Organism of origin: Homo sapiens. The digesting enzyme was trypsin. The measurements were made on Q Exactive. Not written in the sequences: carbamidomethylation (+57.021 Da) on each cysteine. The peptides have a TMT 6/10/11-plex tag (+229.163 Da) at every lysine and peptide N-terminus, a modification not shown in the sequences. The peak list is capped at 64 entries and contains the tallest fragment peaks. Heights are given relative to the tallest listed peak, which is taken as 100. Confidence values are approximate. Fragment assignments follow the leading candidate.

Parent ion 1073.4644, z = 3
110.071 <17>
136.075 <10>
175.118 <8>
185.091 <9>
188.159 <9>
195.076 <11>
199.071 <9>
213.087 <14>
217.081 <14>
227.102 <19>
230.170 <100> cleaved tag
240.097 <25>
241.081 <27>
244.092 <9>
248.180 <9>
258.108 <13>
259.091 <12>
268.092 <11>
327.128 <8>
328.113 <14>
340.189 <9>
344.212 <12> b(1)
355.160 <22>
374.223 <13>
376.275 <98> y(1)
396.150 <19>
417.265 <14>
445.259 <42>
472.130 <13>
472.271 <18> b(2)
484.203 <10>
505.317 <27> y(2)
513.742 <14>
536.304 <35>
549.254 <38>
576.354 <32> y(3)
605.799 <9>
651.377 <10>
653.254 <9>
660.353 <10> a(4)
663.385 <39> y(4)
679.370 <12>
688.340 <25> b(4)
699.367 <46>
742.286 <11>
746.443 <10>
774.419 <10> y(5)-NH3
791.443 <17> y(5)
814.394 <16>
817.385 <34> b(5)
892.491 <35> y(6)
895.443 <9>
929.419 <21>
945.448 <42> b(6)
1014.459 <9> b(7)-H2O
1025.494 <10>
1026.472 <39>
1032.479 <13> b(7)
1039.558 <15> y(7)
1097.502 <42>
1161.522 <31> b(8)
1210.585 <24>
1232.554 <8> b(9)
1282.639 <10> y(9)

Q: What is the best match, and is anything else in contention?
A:
- NQSEEQSEAS[+79.9663]S[+79.9663]EQLDQFTQSAEK - 99%

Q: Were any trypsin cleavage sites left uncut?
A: No missed cleavages.

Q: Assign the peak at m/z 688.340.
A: m/z 688.340 is due to b(4), that is, the first 4 residues (NQSE), charge 1+.

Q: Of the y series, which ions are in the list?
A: y1, y2, y3, y4, y5, y6, y7 and y9.

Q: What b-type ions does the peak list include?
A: b1, b2, b4, b5, b6, b7, b8 and b9.